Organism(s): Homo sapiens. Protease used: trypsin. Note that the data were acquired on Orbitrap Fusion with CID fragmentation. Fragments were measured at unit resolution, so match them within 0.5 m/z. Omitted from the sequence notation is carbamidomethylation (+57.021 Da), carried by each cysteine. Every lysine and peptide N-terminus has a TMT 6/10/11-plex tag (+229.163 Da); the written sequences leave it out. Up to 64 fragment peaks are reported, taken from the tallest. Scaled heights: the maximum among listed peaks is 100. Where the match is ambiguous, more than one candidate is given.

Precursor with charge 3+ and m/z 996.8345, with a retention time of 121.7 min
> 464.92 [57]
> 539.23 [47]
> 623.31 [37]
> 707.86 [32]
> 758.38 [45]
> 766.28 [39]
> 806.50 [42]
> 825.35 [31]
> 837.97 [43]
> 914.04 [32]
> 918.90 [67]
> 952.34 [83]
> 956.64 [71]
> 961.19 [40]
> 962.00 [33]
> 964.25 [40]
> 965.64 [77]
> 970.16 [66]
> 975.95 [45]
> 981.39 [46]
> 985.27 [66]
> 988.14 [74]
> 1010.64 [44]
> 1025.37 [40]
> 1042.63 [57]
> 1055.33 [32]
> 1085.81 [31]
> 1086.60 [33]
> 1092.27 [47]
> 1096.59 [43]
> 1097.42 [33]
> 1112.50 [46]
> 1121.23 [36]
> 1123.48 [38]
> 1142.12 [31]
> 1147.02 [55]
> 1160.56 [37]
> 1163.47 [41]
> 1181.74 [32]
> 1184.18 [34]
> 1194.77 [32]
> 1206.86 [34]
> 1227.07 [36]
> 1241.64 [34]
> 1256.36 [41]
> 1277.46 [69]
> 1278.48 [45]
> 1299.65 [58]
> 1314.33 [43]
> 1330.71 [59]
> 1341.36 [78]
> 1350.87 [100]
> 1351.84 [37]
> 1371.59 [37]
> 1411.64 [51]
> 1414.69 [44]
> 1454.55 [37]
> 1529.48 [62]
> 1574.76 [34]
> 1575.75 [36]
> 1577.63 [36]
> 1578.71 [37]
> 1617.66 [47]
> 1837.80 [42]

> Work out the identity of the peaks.
1350.87 b23++; 1277.46 y11+; 1330.71 y24++; 1042.63 b17++; 1411.64 b12+; 1092.27 b18++; 1112.50 b10+; 1278.48 y11+ iso1; 758.38 b6+; 1414.69 y12+; 806.50 y7+; 1163.47 y10+; 1025.37 b9+; 1578.71 y13+ iso1; 1577.63 y13+; 1575.75 b13+ iso1; 1574.76 b13+; 707.86 y12++

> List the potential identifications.
VSSSPAPAVSWLYHNEEVTTISDNR (0.99)